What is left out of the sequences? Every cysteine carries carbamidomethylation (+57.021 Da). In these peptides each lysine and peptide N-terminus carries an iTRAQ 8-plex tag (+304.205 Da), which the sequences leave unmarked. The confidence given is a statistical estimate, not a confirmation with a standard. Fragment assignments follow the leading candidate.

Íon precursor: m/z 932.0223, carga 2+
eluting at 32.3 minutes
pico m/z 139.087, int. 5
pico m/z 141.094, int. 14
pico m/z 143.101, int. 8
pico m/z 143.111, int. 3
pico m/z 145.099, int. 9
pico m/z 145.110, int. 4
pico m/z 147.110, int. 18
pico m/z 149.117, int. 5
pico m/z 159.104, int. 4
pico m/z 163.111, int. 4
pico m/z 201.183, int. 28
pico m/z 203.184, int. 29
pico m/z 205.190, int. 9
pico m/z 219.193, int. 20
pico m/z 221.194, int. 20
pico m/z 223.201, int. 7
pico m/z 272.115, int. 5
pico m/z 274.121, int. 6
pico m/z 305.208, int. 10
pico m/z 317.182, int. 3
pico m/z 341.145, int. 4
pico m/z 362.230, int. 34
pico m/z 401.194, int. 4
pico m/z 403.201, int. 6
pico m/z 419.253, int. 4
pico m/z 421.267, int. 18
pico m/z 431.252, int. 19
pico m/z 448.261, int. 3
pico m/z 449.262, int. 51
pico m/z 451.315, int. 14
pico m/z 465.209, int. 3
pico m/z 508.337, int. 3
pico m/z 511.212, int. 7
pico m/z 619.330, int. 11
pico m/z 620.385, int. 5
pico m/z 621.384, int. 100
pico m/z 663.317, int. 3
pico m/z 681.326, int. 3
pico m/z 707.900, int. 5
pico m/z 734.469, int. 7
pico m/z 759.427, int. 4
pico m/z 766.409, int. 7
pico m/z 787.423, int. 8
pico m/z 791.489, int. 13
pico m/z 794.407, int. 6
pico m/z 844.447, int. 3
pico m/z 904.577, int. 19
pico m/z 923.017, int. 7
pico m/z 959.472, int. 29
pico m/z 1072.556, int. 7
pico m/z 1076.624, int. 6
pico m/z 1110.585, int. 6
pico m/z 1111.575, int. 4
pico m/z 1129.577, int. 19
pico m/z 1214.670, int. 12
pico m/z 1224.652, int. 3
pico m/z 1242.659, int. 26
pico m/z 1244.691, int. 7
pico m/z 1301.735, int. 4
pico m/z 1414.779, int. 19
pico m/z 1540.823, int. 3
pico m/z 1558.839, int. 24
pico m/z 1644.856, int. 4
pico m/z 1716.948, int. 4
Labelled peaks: y1 +K at 451.315 | y2 +G at 508.337 | y3 +P[+15.9949] at 621.384 | y4 +L at 734.469 | y5 +G at 791.489 | y6 +L at 904.577 | y8 +GD at 1076.624 | y11 +GPA at 1301.735 | y12 +P[+15.9949] at 1414.779 | y12 2+ at 707.900 | b1 +G at 362.230 | b2 +S at 449.262 | b4 +P[+15.9949]G at 619.330 | b6 +PA at 787.423 | b7 +G at 844.447 | b8 +D at 959.472 | b9 +L at 1072.556 | b10 +G at 1129.577 | b11 +L at 1242.659 | b2-H2O at 431.252 | b10-H2O at 1111.575 | b11-H2O at 1224.652 | a2 at 421.267 | a6 at 759.427 | a11 at 1214.670 | p-H2O 2+ at 923.017 | PAGD internal at 341.145 | P[+15.9949]GPAGD internal at 511.212
Peptide call: GSP[+15.9949]GPAGDLGLP[+15.9949]GK (prob. 90%)
Modifications: oxidation on P3 and oxidation on P12 | Backbone bonds with an ion: 12 of 13 | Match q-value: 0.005

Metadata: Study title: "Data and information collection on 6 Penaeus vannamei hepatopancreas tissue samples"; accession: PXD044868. The origin of the sample is Penaeus vannamei. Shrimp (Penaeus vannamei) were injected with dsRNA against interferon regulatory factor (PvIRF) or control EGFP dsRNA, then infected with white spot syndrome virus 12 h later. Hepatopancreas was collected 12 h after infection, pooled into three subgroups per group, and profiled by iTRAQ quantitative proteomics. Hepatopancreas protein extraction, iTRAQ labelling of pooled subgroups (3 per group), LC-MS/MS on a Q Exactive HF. Recorded for this sample: material: hepatopancreas; treatment: white spot syndrome virus infection; time: 12 h post infection. Enzyme used for proteolysis: trypsin. These spectra were measured on Q Exactive HF.